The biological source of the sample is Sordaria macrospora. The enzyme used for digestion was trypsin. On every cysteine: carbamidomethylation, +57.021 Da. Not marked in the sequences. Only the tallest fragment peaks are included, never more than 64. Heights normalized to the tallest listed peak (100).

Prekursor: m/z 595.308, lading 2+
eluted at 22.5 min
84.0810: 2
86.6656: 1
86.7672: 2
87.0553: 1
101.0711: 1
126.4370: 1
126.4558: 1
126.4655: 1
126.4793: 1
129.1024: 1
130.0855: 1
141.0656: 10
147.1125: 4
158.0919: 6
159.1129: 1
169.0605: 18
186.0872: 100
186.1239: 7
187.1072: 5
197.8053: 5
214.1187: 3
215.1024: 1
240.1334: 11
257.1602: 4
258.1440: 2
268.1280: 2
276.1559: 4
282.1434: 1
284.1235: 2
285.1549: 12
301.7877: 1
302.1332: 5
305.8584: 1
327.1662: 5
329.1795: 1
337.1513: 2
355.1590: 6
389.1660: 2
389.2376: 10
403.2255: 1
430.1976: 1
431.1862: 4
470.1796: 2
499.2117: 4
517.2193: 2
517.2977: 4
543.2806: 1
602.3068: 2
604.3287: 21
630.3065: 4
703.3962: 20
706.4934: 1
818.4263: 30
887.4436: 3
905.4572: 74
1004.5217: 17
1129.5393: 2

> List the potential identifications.
ANVSDVSQIEK
Probability correct: 0.99

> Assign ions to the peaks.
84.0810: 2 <Imm-K-NH3>
86.6656: 1 <unknown>
86.7672: 2 <unknown>
87.0553: 1 <Imm-N>
101.0711: 1 <Imm-Q>
126.4370: 1 <unknown>
126.4558: 1 <unknown>
126.4655: 1 <unknown>
126.4793: 1 <unknown>
129.1024: 1 <y1-H2O>
130.0855: 1 <y1-NH3>
141.0656: 10 <unknown>
147.1125: 4 <y1>
158.0919: 6 <a2>
159.1129: 1 <int(VS-CO)>
169.0605: 18 <b2-NH3>
186.0872: 100 <b2>
186.1239: 7 <int(NV-CO)>
187.1072: 5 <int(VS)>
197.8053: 5 <unknown>
214.1187: 3 <int(NV)>
215.1024: 1 <int(DV)>
240.1334: 11 <unknown>
257.1602: 4 <a3>
258.1440: 2 <y2-H2O>
268.1280: 2 <b3-NH3>
276.1559: 4 <y2>
282.1434: 1 <unknown>
284.1235: 2 <int(VSD-H2O)>
285.1549: 12 <b3>
301.7877: 1 <unknown>
302.1332: 5 <int(VSD)>
305.8584: 1 <unknown>
327.1662: 5 <unknown>
329.1795: 1 <int(SQI)>
337.1513: 2 <unknown>
355.1590: 6 <b4-NH3>
389.1660: 2 <int(SDVS)>
389.2376: 10 <y3>
403.2255: 1 <unknown>
430.1976: 1 <unknown>
431.1862: 4 <unknown>
470.1796: 2 <unknown>
499.2117: 4 <unknown>
517.2193: 2 <unknown>
517.2977: 4 <y4>
543.2806: 1 <unknown>
602.3068: 2 <unknown>
604.3287: 21 <y5>
630.3065: 4 <unknown>
703.3962: 20 <y6>
706.4934: 1 <unknown>
818.4263: 30 <y7>
887.4436: 3 <y8-H2O>
905.4572: 74 <y8>
1004.5217: 17 <y9>
1129.5393: 2 <unknown>

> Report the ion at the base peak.
Peak m/z 186.0872 -> b2: the first 2 residues (AN), charge 1+.

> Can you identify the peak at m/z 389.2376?
The identity of the m/z 389.2376 peak is y3: the last 3 residues (IEK), charge 1+.

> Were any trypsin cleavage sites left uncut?
No.